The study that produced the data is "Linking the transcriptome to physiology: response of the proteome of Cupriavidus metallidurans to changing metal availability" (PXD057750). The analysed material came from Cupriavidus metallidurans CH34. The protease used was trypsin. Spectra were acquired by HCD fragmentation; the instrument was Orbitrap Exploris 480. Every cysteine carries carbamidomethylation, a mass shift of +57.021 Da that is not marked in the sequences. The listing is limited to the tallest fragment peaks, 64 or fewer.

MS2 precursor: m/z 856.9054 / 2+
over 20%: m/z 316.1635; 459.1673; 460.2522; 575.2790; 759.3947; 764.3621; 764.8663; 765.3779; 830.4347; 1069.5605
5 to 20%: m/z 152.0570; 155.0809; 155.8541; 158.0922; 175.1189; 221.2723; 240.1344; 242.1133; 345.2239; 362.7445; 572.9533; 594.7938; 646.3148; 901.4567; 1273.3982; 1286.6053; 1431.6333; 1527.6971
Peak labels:
175.1189  y1 +R
345.2239  y3 +VA
460.2522  y4 +D
575.2790  y5 +N(+0.98)
646.3148  y6 +A
759.3947  y7 +L
830.4347  y8 +A
901.4567  y9 +A
1069.5605  y11 +PA
1286.6053  y13 +GC
1527.6971  y16 +PGS
764.3621  y16 2+
158.0922  a2
155.0809  internal-PG
240.1344  internal-PAA
242.1133  internal-PGS
459.1673  internal-PGSGC
764.8663  y16 2+ isotope
Likeliest peptide: NAPGSGCPAAALAN(+0.98)DVAR (prob. 99%)
PTMs: deamidation on N14; Mass error: +0.9 ppm; Cleavages seen: 11 of 17; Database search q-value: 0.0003; Source protein: Transcriptional regulator, TetR-family (Rmet_3608, Q1LH96); Residues: 102-119; Organism: Cupriavidus metallidurans; Precursor neutral mass: 1711.796 Da